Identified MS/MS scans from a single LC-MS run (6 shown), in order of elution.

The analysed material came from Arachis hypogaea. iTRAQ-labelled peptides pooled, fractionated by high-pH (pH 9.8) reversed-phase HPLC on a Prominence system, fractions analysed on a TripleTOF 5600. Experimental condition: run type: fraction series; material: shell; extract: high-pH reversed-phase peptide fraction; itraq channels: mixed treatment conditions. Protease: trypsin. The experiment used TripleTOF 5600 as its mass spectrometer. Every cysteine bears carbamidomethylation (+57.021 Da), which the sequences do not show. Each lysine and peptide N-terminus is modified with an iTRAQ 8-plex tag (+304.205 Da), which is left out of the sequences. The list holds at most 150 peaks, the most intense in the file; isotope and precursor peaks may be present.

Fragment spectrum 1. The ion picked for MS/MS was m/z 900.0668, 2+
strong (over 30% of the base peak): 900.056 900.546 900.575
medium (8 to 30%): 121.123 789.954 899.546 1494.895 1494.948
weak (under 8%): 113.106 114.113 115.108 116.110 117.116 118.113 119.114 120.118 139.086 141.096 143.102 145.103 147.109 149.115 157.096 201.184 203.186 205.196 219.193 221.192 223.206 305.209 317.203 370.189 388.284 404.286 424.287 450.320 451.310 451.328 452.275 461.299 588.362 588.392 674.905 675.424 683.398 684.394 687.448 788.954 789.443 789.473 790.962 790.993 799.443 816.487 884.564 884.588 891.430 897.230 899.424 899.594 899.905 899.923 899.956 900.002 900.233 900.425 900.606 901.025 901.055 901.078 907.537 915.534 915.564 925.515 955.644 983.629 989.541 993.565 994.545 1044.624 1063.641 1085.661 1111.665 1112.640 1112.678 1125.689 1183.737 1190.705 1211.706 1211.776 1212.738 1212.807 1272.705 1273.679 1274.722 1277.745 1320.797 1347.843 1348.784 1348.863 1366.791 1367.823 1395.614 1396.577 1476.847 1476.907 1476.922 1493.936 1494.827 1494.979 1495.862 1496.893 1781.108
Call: FKVEVHK
ID confidence: 90%
Other candidates: none close
Labelled peaks:
113.106 reporter
114.113 reporter
115.108 reporter
116.110 reporter
117.116 reporter
118.113 reporter
119.114 reporter
120.118 reporter
121.123 reporter
305.209 cleaved tag
424.287 a1
451.310 y1
452.275 b1
588.362 y2
674.905 b6^2+
687.448 y3
799.443 y4-NH3
816.487 y4
884.588 b2
915.564 y5
955.644 a3
983.629 b3
1112.678 b4
1211.776 b5
1347.843 y6

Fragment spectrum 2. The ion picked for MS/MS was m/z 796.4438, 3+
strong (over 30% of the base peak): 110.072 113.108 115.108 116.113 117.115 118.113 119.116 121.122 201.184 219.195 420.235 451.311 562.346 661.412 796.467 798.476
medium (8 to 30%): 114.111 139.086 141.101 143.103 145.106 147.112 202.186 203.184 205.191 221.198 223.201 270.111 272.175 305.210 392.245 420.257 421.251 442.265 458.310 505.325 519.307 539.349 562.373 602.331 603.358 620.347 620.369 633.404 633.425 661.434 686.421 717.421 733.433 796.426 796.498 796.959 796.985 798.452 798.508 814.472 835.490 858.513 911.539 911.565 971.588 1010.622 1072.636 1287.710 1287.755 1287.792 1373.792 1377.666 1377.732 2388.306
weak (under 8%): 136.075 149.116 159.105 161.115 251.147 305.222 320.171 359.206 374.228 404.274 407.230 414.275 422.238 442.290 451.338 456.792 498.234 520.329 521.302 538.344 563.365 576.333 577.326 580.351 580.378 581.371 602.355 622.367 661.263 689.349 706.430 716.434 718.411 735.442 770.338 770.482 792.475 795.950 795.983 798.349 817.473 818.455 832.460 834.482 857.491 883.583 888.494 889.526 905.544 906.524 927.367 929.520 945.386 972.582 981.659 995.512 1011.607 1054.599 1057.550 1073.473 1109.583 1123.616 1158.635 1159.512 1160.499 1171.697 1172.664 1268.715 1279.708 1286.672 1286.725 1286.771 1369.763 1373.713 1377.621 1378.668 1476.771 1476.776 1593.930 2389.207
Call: SLGVHIVPGDLYDHEK
ID confidence: 99%
Other candidates: none close
Labelled peaks:
110.072 Imm-H
113.108 reporter
114.111 reporter
115.108 reporter
116.113 reporter
117.115 reporter
118.113 reporter
119.116 reporter
121.122 reporter
136.075 Imm-Y
305.210 cleaved tag
359.206 y3^2+
392.245 b1
451.311 y1
505.325 b2
562.346 b3
580.351 y2
633.425 a4
661.412 b4
689.349 y9^2+
717.421 y3
770.482 a5
798.476 b5
832.460 y4
911.565 b6
995.512 y5
1010.622 b7
1279.708 b10
1377.666 y9
1378.668 y9 M+1
1476.776 y10

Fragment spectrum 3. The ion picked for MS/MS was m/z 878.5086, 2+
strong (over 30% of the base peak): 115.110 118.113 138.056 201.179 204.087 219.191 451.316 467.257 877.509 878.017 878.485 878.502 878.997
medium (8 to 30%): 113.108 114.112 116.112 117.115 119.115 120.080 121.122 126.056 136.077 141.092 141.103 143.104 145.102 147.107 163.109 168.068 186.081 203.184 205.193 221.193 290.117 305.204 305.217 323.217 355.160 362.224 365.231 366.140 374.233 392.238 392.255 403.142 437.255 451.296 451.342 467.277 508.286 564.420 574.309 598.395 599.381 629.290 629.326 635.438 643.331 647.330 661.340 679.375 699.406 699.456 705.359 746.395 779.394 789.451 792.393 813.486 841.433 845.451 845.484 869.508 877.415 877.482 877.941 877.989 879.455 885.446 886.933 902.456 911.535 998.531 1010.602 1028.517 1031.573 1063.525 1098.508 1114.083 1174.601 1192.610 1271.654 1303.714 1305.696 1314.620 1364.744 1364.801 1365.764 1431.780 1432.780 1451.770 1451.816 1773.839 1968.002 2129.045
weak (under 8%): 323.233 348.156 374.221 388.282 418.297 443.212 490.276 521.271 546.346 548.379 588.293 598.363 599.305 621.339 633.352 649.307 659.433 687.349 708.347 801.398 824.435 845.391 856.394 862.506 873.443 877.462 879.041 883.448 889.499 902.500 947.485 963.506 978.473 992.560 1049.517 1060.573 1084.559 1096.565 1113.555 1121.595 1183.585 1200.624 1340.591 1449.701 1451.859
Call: SPQEVFEALK
ID confidence: 90%
Other candidates: none close
Labelled peaks:
113.108 reporter
114.112 reporter
115.110 reporter
116.112 reporter
117.115 reporter
118.113 reporter
119.115 reporter
121.122 reporter
392.238 b1
451.316 y1
635.438 y3
746.395 b4
845.451 b5
869.508 prec-H2O^2+
878.502 prec^2+
878.997 prec^2+ M+1
911.535 y5
1010.602 y6
1121.595 b7
1174.601 b8-H2O
1192.610 b8
1305.696 b9
1364.744 y9

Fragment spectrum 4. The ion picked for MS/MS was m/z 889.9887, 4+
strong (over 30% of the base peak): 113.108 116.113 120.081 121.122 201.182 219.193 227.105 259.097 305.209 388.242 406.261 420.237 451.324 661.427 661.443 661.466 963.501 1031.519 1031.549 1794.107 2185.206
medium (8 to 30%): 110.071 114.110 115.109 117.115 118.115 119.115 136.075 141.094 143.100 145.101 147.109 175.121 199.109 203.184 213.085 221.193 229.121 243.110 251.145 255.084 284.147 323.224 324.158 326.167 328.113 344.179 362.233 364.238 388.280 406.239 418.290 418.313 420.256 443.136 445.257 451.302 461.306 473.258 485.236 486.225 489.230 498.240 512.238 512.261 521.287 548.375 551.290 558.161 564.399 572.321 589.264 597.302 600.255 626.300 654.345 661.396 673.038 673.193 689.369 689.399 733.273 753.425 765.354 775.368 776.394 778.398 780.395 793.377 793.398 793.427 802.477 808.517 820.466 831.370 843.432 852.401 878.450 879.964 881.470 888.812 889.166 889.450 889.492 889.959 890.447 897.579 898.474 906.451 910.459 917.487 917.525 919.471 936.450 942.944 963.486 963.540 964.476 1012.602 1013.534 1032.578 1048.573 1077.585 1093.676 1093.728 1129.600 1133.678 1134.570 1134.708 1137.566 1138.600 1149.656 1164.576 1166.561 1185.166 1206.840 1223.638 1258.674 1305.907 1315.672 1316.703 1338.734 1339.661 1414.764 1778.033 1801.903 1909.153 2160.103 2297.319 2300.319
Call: TPWIDNPEFEDDPDLYVLKPIK
ID confidence: 99%
Other candidates: none close
Labelled peaks:
113.108 reporter
114.110 reporter
115.109 reporter
116.113 reporter
117.115 reporter
118.115 reporter
119.115 reporter
121.122 reporter
136.075 Imm-Y
328.113 internal DDP
406.261 b1
451.324 y1
564.399 y2
661.396 a3
661.466 y3
689.399 b3
733.273 internal PEFEDD
802.477 b4
897.579 y10^2+
917.487 b5
1012.602 y12^2+
1013.534 b6-H2O
1031.549 b6
1206.840 y5
1305.907 y6
1794.107 y10
1909.153 y11
2300.319 y14

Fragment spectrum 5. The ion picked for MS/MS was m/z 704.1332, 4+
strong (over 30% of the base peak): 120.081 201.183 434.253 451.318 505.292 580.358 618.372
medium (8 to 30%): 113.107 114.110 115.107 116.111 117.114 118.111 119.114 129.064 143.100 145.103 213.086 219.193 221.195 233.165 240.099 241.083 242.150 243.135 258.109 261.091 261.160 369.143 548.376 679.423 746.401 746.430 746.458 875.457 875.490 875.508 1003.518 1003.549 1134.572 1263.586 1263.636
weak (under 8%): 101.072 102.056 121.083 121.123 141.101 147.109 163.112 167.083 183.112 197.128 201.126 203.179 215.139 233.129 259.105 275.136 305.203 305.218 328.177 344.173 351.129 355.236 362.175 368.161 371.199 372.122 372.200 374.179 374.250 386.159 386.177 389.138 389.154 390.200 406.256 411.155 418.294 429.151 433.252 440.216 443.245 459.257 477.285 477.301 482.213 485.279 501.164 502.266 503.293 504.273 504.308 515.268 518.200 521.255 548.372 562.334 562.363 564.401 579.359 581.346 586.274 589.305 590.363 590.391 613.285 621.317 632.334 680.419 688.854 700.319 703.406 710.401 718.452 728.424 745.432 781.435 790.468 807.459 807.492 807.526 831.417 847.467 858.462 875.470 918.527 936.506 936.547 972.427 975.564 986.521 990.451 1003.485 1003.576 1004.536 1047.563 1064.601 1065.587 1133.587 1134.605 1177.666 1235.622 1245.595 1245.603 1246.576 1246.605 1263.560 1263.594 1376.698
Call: EAIQEQMEIFLLQEQVEK
ID confidence: 99%
Other candidates: none close
Labelled peaks:
102.056 Imm-E
113.107 reporter
114.110 reporter
115.107 reporter
116.111 reporter
117.114 reporter
118.111 reporter
119.114 reporter
121.123 reporter
215.139 internal EI-CO
233.165 internal IF-CO
240.099 internal QE-H2O
242.150 internal IQ
243.135 internal EI
258.109 internal QE
261.091 internal ME
261.160 internal IF
390.200 internal EIF
406.256 a1
434.253 b1
451.318 y1
477.301 a2
505.292 b2
580.358 y2
590.391 a3
618.372 b3
679.423 y3
710.401 y9-H2O^2+
728.424 b4-H2O
746.430 b4
790.468 y4-NH3
807.492 y4
858.462 b5-NH3
875.470 b5
918.527 y5-H2O
936.547 y5
986.521 b6-NH3
1003.549 b6
1047.563 y6-NH3
1064.601 y6
1134.572 b7
1177.666 y7
1235.622 a8
1245.603 b8-H2O
1246.576 b8-NH3
1246.605 b8-H2O M+1
1263.636 b8
1376.698 b9

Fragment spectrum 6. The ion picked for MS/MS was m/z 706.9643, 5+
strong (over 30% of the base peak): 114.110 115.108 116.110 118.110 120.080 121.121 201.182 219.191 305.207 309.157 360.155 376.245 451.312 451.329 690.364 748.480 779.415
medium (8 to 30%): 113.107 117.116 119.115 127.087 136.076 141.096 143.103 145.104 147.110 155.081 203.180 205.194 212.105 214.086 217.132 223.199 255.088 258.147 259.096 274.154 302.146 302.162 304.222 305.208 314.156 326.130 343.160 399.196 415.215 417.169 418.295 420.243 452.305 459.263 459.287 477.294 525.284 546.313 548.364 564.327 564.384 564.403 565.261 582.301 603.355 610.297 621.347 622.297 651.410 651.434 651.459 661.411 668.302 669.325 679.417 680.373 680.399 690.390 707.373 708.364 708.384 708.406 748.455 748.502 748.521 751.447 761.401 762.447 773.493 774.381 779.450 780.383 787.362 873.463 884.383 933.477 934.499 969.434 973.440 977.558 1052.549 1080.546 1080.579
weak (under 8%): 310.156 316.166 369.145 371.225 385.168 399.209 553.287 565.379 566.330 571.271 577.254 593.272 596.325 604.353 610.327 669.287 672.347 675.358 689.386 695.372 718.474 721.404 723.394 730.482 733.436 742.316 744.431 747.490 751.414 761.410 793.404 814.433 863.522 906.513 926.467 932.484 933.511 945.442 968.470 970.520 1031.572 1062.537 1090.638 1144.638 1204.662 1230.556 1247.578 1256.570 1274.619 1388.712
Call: ATSGSAPGFPPNPFDFSAMSGLLNDPSIK
ID confidence: 99%
Other candidates: none close
Labelled peaks:
113.107 reporter
114.110 reporter
115.108 reporter
116.110 reporter
117.116 reporter
118.110 reporter
119.115 reporter
121.121 reporter
302.146 internal PGF
343.160 internal LND
360.155 internal PFD
371.225 internal SGLL
376.245 b1
451.312 y1
459.287 b2-H2O
477.294 b2
546.313 b3-H2O
564.327 b3
564.403 y2
610.297 internal PGFPPN
621.347 b4
651.434 y3
668.302 internal PPNPFD
690.364 b5-H2O
730.482 y4-H2O
748.480 y4
761.410 b6-H2O
779.415 b6
863.522 y5
933.477 b8
977.558 y6
1062.537 b9-H2O
1080.579 b9
1090.638 y7
1388.712 b12